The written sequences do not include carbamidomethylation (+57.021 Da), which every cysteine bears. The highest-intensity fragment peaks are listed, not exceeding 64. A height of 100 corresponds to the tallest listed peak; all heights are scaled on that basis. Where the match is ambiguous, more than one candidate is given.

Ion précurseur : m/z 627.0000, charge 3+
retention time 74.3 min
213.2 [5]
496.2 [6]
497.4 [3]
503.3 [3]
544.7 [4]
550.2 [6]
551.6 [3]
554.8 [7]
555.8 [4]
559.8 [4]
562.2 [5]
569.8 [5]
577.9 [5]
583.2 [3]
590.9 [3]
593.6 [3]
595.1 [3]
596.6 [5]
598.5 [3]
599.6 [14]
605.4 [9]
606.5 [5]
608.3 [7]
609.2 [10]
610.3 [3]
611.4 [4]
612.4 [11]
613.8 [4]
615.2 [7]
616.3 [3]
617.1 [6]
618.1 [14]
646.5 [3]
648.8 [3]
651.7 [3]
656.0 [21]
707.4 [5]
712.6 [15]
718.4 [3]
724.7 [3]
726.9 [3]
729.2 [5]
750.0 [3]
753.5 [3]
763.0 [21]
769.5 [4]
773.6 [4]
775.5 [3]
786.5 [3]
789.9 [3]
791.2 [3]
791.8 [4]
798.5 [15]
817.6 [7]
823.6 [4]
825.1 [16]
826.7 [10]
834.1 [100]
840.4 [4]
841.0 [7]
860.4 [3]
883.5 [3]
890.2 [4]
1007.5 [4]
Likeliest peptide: IVAATLSDPELFKEW(+31.99)K [0.85]
Modified residues: dioxidation on W15
Calculated mass: 1877.9775 Da
Cleavages seen: 9 of 15
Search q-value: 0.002
From protein: Aspartate aminotransferase, cytoplasmic (Got1, P05201)
Species: Mus musculus
Peak annotations: 213.2: b2; 554.8: y8²⁺; 605.4: y4-NH3; 612.4: y9²⁺; 656.0: y10²⁺; 712.6: y11²⁺; 763.0: y12²⁺; 769.5: y5; 798.5: y13²⁺; 825.1: y14-H2O²⁺; 834.1: y14²⁺; 883.5: y15²⁺

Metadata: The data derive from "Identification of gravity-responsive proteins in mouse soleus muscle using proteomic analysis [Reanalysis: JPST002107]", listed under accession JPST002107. Organism of origin: Mus musculus. Sample details: strain: C57BL/6J; material: soleus muscle; treatment: hypergravity. Proteins were cut into peptides with trypsin. MS/MS acquired on LTQ Orbitrap Elite. Fragment m/z values are accurate only to about 0.5.